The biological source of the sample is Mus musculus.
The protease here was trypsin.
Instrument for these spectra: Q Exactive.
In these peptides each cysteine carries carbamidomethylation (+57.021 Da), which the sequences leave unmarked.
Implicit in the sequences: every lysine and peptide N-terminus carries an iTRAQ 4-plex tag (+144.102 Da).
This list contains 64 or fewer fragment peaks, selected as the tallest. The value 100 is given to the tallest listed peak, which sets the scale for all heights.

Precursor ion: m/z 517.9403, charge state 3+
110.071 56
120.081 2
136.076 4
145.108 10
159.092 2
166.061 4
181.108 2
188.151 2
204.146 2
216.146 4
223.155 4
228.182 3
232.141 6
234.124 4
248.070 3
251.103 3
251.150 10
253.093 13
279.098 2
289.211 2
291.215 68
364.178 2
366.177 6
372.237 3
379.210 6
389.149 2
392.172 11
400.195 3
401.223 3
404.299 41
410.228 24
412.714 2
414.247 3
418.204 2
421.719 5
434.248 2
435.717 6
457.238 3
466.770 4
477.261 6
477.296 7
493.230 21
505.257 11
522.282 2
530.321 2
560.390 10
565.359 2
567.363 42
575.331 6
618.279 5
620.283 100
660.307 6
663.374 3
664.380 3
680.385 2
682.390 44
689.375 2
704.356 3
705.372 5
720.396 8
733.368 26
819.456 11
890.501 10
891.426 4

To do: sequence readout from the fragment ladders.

Precursor m/z 517.9403, charge 3+, neutral mass 1550.799 Da.

y ladder as read from the C-terminus, with water plus a proton (19.018) as the base:
y1 291.215: +272.197 = K(+144.10)
y2 404.299: +113.084 = L/I
y3 567.363: +163.064 = Y
y4 682.390: +115.027 = D
y5 819.456: +137.066 = H
How far from the last y ion to MH+? 732.35 = a gap, not read here

b ladder as read from the N-terminus, with a proton (1.007) as the base:
b1 232.141: +231.134 = S with the terminal +144.10
b2 392.172: +160.031 = C(+57.02)
b3 505.257: +113.085 = L/I
b4 620.283: +115.026 = D
b5 733.368: +113.085 = L/I

Calculated mass 1550.801 Da; matched peptide SCLDLHDYLK. Telling L from I takes more than these masses.

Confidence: firm
Marked peaks:
* 110.071 = immonium H
* 136.076 = immonium Y
* 145.108 = cleaved tag
* 204.146 = a1+
* 223.155 = internal LH-CO
* 232.141 = b1+
* 251.103 = internal DY-CO
* 251.150 = internal LH
* 253.093 = internal HD
* 279.098 = internal DY
* 291.215 = y1+
* 364.178 = a2+
* 366.177 = internal DLH
* 389.149 = internal CLD
* 392.172 = b2+
* 401.223 = y5-H2O++
* 404.299 = y2+
* 410.228 = y5++
* 435.717 = b6++
* 466.770 = y6++
* 477.261 = a3+
* 493.230 = b7++
* 505.257 = b3+
* 567.363 = y3+
* 620.283 = b4+
* 664.380 = y4-H2O+
* 682.390 = y4+
* 705.372 = a5+
* 733.368 = b5+
* 819.456 = y5+